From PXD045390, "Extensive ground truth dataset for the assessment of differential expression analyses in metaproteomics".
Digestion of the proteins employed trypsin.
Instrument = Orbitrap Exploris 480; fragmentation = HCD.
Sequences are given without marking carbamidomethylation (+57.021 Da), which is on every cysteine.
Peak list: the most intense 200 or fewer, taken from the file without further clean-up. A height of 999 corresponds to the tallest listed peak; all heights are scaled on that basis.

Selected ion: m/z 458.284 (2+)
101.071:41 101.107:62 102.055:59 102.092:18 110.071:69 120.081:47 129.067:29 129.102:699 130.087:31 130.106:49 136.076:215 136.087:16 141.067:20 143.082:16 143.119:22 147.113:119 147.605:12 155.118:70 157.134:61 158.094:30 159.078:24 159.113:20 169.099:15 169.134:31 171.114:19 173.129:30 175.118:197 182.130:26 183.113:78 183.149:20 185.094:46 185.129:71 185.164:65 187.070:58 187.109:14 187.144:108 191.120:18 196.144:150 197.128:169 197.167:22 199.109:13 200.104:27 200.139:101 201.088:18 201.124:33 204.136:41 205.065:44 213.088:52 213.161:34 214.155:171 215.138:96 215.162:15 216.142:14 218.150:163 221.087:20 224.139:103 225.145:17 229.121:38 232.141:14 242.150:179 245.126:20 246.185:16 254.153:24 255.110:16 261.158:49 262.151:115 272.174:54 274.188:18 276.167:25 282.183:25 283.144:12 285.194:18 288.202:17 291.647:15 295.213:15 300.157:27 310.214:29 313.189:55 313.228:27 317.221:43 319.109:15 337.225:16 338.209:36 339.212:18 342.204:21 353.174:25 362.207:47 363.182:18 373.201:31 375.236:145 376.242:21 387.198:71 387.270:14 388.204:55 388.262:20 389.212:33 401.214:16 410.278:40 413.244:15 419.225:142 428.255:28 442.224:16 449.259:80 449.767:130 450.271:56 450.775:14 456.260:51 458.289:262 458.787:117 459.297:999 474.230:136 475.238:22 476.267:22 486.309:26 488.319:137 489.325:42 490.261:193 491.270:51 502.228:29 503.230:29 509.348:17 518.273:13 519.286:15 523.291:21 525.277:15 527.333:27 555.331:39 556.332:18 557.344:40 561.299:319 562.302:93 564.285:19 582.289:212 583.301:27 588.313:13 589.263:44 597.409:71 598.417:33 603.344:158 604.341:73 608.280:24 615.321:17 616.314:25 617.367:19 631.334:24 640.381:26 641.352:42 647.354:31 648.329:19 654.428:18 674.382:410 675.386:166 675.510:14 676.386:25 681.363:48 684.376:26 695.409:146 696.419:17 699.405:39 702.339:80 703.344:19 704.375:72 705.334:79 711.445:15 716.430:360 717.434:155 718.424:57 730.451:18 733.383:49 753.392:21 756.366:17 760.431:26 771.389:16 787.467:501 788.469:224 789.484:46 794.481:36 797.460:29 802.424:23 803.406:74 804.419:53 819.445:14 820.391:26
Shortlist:
1. KALDLLSR, 99%
Calculated monoisotopic mass: 914.5549 Da
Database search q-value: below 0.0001
Order not shown by the fragments: none
Fragment assignments:
* 175.118 = y1
* 262.151 = y2
* 375.236 = y3
* 488.319 = y4
* 603.344 = y5
* 716.430 = y6
* 787.467 = y7
* 200.139 = b2
* 313.228 = b3
* 428.255 = b4
* 654.428 = b6
* 158.094 = y1-NH3
* 245.126 = y2-NH3
* 699.405 = y6-NH3
* 182.130 = b2-H2O
* 183.113 = b2-NH3
* 295.213 = b3-H2O
* 101.107 = a1
* 449.767 = prec-NH3²⁺
* 300.157 = internal-ALD
* 342.204 = internal-LDL
* 376.242 = y3 iso1
* 450.271 = prec-NH3²⁺ iso1
* 450.775 = prec-NH3²⁺ iso2
* 489.325 = y4 iso1
* 717.434 = y6 iso1
* 788.469 = y7 iso1